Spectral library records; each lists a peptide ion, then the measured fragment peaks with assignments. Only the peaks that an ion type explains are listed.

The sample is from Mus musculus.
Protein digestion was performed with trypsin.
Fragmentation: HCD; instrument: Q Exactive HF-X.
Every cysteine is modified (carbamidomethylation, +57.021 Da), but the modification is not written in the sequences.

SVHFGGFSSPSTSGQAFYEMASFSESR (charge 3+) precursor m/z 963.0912
    [101.072,0.10] immonium Q
    [110.072,0.09] immonium H
    [120.081,0.35] immonium F
    [136.076,0.31] immonium Y
    [175.119,0.10] y1
    [262.151,0.27] y2
    [273.120,0.10] int. SGQ
    [293.113,0.18] int. YE
    [324.168,0.16] b3
    [391.196,0.13] y3
    [440.183,0.08] int. FYE
    [471.240,0.10] b4
    [478.226,0.38] y4
    [625.294,0.28] y5
    [630.792,0.10] b13-H2O^2+
    [712.326,0.87] y6
    [723.327,0.11] b15-H2O^2+
    [732.337,0.32] b7
    [758.847,0.17] b16-H2O^2+
    [759.342,0.22] b16-NH3^2+
    [767.851,0.46] b16^2+
    [783.363,0.92] y7
    [819.384,0.14] b8
    [841.384,0.21] b17^2+
    [888.403,0.24] b9-H2O
    [906.414,0.31] b9
    [914.404,0.88] y8
    [1043.445,0.91] y9
    [1090.507,0.18] b11
    [1173.548,0.13] b12-H2O
    [1206.511,1.00] y10
    [1335.608,0.08] b14
    [1353.578,0.60] y11
    [1424.618,0.25] y12
    [1463.667,0.09] b15
Probability correct: 99%

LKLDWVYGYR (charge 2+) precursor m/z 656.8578
    [136.076,0.09] immonium Y
    [159.092,0.07] immonium W
    [175.119,0.12] y1
    [225.160,0.04] b2-NH3
    [242.187,0.40] b2
    [337.260,0.06] b3-H2O
    [355.272,0.14] b3
    [357.214,0.05] int. KLD
    [395.205,0.10] y3
    [415.199,0.06] int. LDW
    [470.299,0.08] b4
    [543.295,0.04] int. KLDW
    [558.266,0.22] y4
    [591.805,0.04] y9-NH3^2+
    [600.315,0.34] y9^2+
    [843.413,0.43] y6
    [958.443,0.57] y7
    [1071.527,1.00] y8
Probability correct: 99%